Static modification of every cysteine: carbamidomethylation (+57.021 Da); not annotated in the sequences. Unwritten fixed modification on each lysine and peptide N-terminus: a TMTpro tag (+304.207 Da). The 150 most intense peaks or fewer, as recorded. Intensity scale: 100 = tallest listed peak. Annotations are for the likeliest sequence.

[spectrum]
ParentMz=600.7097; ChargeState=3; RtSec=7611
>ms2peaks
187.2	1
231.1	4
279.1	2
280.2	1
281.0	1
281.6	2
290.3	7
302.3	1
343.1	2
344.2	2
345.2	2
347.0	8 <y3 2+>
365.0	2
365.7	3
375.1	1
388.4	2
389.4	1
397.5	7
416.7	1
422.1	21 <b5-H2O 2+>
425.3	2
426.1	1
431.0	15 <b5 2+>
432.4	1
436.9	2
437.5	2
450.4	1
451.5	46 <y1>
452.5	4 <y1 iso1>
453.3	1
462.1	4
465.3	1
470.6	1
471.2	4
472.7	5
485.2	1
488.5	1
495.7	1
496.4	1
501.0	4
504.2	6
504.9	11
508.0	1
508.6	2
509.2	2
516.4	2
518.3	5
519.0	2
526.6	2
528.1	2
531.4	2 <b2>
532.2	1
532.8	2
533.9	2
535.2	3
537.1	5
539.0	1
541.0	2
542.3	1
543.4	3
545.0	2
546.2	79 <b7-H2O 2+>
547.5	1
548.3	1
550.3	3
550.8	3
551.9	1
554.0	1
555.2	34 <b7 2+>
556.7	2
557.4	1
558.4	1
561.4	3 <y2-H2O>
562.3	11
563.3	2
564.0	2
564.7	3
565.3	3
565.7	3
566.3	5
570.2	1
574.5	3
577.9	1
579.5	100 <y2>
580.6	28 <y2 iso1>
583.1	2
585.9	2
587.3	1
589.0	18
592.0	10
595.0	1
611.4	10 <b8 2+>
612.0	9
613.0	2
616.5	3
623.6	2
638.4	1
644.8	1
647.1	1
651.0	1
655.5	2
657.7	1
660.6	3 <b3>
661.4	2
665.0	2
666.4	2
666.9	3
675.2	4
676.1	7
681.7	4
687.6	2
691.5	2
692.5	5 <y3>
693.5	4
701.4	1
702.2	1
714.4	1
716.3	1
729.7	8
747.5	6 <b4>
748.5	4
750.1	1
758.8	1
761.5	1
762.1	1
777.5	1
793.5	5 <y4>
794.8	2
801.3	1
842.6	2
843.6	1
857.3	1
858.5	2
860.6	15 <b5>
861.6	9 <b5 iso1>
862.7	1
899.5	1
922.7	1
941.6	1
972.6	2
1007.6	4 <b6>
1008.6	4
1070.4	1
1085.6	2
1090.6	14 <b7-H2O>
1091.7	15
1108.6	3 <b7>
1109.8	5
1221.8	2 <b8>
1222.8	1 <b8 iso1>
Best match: LIESLFTIQK (99%)
Modifications: only the fixed ones
Calculated monoisotopic mass: 1799.1054 Da
Precursor mass error: +1.1 ppm
Explained intensity: 56%
Bonds covered: 8 of 9
Organism: Mus musculus
Observed mass: 1799.107 Da
Residues whose order the peaks leave open: L1-I2

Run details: Species sampled: Mus musculus. Digestion enzyme: trypsin. Tandem mass spectra were obtained on Orbitrap Eclipse by means of CID fragmentation. Low-resolution MS/MS; allow 0.5 m/z on fragment masses.